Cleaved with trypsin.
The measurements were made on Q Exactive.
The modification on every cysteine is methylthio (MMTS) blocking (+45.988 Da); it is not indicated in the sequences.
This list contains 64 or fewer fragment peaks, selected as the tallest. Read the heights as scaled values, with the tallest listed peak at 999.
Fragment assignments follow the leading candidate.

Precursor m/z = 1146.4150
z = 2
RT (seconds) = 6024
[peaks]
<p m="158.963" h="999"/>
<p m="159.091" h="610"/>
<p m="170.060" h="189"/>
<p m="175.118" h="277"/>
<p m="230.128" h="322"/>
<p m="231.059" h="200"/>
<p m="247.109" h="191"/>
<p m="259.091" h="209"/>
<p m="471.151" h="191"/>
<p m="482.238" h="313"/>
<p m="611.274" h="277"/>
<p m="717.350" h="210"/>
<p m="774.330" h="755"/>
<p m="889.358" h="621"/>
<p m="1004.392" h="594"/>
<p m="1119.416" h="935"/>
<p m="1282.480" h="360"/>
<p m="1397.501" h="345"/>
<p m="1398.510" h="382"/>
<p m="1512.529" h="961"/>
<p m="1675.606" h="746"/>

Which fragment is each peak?
y1 +R = 175.118; y4 +SGY = 482.238; y5 +E = 611.274; y6 +Y = 774.330; y7 +D = 889.358; y8 +D = 1004.392; y9 +D = 1119.416; y10 +Y = 1282.480; y11 +D = 1397.501; y12 +D = 1512.529; y13 +Y = 1675.606; a2 = 230.128; int. DD = 231.059; imm. W = 159.091; y11 isotope = 1398.510

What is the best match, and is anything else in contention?
* WADDEYDDYDDDYESGYR (prob. 0.99)

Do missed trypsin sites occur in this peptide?
No missed sites.